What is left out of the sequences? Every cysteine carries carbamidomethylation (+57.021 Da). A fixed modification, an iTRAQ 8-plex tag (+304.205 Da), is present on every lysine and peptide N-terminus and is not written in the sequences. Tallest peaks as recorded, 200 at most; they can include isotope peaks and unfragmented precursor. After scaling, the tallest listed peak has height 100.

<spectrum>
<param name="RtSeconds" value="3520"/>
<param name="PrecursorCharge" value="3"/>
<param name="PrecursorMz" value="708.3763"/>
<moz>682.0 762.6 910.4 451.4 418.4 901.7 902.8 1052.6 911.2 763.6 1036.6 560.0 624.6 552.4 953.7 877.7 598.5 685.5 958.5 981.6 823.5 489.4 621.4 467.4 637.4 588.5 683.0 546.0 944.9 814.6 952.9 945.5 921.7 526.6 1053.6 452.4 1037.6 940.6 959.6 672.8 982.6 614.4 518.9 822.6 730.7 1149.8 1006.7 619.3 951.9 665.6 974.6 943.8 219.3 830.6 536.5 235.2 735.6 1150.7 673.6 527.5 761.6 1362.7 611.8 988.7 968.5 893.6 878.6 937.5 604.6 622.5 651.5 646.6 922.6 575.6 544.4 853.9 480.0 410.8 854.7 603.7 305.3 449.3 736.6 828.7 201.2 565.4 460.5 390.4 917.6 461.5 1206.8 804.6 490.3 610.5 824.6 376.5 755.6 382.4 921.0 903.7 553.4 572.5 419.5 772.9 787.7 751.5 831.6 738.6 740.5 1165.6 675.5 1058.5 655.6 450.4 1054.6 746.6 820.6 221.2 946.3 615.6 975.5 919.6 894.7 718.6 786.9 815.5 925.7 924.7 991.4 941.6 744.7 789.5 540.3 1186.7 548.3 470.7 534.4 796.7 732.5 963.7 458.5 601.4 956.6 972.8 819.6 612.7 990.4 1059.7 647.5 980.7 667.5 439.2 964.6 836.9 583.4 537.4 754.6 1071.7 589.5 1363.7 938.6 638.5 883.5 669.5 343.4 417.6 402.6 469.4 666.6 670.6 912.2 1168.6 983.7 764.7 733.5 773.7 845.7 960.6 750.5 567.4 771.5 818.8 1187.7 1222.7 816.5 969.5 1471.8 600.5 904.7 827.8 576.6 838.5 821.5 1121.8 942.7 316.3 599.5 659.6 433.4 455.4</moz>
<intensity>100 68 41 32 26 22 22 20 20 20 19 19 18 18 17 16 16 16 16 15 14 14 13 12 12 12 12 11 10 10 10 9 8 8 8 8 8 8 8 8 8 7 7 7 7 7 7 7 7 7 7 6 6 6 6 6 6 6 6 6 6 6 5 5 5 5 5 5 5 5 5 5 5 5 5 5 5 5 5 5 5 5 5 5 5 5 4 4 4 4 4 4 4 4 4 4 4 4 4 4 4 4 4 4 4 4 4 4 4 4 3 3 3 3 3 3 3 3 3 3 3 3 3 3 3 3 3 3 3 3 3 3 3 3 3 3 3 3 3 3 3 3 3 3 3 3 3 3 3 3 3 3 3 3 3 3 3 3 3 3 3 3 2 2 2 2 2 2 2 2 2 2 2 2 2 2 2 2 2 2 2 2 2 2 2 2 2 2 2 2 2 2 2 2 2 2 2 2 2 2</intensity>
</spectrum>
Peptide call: LGFEVDAEGFITHVER (85%)
Modifications: only the fixed ones
Elemental formula: C89[13C]7H147N24[15N]O29
Mass error: +3.2 ppm
Backbone bonds with an ion: 8 of 15
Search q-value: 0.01
Order taken from the database: G2-V5, D6-A7, I11-T12, H13-V14, E15-R16
What each peak is:
y4: 540.3
y7²⁺: 451.4
y8: 958.5
y11²⁺: 637.4
b1: 418.4
b7: 1036.6
b8: 1165.6
b9: 1222.7
b10²⁺: 685.5
b14²⁺: 910.4
y7 or b14-H2O²⁺: 901.7
b1 M+1: 419.5
y8 M+1: 959.6
b7 M+1: 1037.6

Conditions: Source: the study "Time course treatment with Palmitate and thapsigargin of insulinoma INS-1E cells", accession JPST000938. The sample originates from Rattus rattus. Recorded for this sample: material: INS-1E insulinoma cells; strain: INS-1E. Enzyme: trypsin. Acquired on LTQ Orbitrap Velos with CID. Fragment m/z values are accurate only to about 0.5.